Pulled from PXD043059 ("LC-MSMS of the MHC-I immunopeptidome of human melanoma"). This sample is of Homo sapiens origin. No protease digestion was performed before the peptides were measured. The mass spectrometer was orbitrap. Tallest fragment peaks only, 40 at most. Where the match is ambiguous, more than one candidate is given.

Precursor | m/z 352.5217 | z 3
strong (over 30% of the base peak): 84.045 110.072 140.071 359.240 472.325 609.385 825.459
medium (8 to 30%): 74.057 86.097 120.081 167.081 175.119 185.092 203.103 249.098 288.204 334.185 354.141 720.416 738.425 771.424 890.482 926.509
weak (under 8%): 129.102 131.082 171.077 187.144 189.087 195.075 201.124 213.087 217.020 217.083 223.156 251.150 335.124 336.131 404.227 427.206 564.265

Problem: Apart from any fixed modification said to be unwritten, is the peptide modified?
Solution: No.

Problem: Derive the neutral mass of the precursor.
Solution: With 1.00728 as the proton mass, (m/z − 1.00728) × 3 = 1054.543 Da.

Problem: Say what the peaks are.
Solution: 175.12 is y1; 288.20 is y2; 359.24 is y3; 472.33 is y4; 609.39 is y5; 738.43 is y6; 825.46 is y7; 926.51 is y8; 720.42 is y6-18; 404.23 is y7-18^2; 213.09 is b2-18; 203.10 is a2; 171.08 is internal TS-18; 189.09 is internal TS; 217.08 is internal SE; 223.16 is internal HI-28; 251.15 is internal HI; 336.13 is internal SEH-18; 354.14 is internal SEH; 84.05 is immonium E-18; 86.10 is immonium L/I; 110.07 is immonium H

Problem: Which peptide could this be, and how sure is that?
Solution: ETSEHIAIR
ID confidence: 0.99
Other possibilities: -

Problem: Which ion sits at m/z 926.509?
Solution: m/z 926.509 is assigned as y8, that is, the last 8 residues (TSEHIAIR), charge 1+.

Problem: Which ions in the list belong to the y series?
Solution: y1, y2, y3, y4, y5, y6, y7 and y8.

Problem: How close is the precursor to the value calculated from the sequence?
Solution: Calculated m/z 352.5209 implies an error of +2.4 ppm.

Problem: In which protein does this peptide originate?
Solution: Synemin (SYNM, O15061), residues 1412 to 1420.